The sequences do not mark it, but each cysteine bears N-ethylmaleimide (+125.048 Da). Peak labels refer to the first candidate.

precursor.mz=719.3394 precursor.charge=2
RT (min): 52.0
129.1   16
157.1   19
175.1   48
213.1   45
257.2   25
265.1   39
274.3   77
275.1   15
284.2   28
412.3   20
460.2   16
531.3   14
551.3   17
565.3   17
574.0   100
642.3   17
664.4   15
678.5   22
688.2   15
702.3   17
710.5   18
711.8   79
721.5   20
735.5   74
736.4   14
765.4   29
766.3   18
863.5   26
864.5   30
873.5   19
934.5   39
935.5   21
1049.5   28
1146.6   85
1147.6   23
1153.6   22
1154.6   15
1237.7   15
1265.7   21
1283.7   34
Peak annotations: 175.1 -> y(1) +R, 551.3 -> y(5), 664.4 -> y(6) +L, 765.4 -> y(7) +T, 864.5 -> y(8) +V, 1153.6 -> y(11) +SDS, 157.1 -> y(1)-18, 934.5 -> y(9)-17, 1049.5 -> y(10)-17, 257.2 -> a(2), 710.5 -> precursor-18^2, 766.3 -> y(7) isotope, 935.5 -> y(9)-17 isotope, 1154.6 -> y(11) isotope
First choice: [Acetyl]-ELSDSVTLSSSDR (confidence 85%)
Elemental formula: C57H96N16O27 | Share of listed intensity explained: 28% | Cleavages seen: 6 of 12 | From protein: Nuclear pore complex protein Nup155 (NUP155, O75694) | Residues: 1228-1240 | Species: Homo sapiens | Observed mass: 1436.664 Da | Order not shown by the fragments: E1-L2, S3-S5, S9-D12

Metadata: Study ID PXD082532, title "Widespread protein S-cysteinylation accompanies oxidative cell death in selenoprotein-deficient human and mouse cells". Species in the dataset: Homo sapiens and Mus musculus. Recorded for this sample: extract: in-gel tryptic digest. Protein digestion was performed with trypsin. Acquisition: HCD on Orbitrap Fusion Lumos. MS2 resolution: low (0.5 m/z tolerance).